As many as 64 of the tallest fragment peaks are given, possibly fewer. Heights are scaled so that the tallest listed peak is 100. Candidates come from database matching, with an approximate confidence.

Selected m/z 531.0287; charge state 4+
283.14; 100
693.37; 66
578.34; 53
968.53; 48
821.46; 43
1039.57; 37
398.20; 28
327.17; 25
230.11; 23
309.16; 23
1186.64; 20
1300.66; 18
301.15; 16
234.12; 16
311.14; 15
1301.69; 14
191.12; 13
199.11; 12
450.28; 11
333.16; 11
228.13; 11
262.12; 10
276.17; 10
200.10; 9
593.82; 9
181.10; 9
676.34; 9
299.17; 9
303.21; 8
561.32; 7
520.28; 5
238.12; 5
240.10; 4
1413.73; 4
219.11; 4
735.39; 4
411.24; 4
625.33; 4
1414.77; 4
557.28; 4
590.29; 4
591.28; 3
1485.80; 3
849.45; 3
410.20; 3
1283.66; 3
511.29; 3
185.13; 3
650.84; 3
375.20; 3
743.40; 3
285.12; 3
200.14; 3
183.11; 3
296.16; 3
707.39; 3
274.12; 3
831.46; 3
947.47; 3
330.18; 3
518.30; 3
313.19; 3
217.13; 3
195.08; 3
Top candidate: YFPTQALNFAFKDQFKR (99%)
Modifications: none
Precursor error: +0.6 ppm
Explained intensity: 87%
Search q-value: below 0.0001
Observed mass: 2120.086 Da
Fragment assignments: 181.10 [int PT-H2O] | 185.13 [int AL] | 191.12 [int FA-CO] | 199.11 [int PT] | 200.10 [int QA] | 200.14 [int LN-CO] | 217.13 [y3-NH3 2+] | 219.11 [int FA] | 228.13 [int LN] | 230.11 [int TQ] | 234.12 [int NF-CO] | 262.12 [int NF] | 276.17 [int FK] | 283.14 [a2] | 299.17 [int ALN] | 301.15 [int TQA] | 303.21 [y2] | 309.16 [int PTQ-H2O] | 311.14 [b2] | 313.19 [int QAL] | 327.17 [int PTQ] | 333.16 [int NFA] | 375.20 [int LNF] | 398.20 [int PTQA] | 411.24 [y6 2+] | 450.28 [y3] | 511.29 [y8-H2O 2+] | 520.28 [y8 2+] | 561.32 [y4-NH3] | 578.34 [y4] | 593.82 [y9 2+] | 625.33 [int PTQALN] | 650.84 [y10 2+] | 676.34 [y5-NH3] | 693.37 [y5] | 707.39 [y11 2+] | 821.46 [y6] | 968.53 [y7] | 1039.57 [y8] | 1186.64 [y9] | 1283.66 [y10-NH3]

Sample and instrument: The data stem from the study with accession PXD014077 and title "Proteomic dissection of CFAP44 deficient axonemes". Species: Leishmania mexicana MHOM/GT/2001/U1103. Recorded for this sample: strain: MHOM/GT/2001/U1103 Cas9 T7; material: flagellar skeletons (axonemes) of promastigotes; genotype: parental (Cas9 T7); extract: detergent- and salt-insoluble flagellar skeleton fraction. The peptides come from proteins digested with trypsin. Instrument: Q Exactive, HCD.